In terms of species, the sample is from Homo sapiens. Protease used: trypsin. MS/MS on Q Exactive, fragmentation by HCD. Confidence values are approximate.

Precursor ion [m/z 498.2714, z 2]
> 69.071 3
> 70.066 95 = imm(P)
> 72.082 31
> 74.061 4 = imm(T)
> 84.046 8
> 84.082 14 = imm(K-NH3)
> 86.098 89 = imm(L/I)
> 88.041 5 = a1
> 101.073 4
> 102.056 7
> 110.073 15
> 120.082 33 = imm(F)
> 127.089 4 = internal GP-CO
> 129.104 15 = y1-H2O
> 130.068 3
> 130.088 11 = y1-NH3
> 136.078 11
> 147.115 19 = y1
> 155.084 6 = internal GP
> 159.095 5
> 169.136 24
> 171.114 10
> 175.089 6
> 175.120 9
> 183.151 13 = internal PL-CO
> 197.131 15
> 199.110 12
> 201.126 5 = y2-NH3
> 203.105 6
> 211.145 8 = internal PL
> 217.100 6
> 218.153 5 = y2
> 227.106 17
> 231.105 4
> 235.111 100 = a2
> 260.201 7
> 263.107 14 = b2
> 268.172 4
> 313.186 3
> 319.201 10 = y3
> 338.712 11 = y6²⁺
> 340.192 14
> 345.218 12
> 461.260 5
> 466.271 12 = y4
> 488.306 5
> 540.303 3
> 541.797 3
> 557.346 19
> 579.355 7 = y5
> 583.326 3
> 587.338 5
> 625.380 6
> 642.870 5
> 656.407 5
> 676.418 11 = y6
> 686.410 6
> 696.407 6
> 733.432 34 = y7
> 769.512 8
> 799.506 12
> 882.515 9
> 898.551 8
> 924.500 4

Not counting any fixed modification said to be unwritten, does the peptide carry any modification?
No.

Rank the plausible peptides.
  DFGPLFTAK, very high

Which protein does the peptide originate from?
Plasma alpha-L-fucosidase (FUCA2, Q9BTY2), residues 102 to 110.

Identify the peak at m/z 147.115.
m/z 147.115 is assigned as y1, that is, the last residue (K), charge 1+.

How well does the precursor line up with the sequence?
Since the calculated m/z is 498.2635, the error works out to +15.9 ppm.

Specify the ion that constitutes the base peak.
m/z 235.111 represents a2, namely the first 2 residues (DF), charge 1+, minus CO.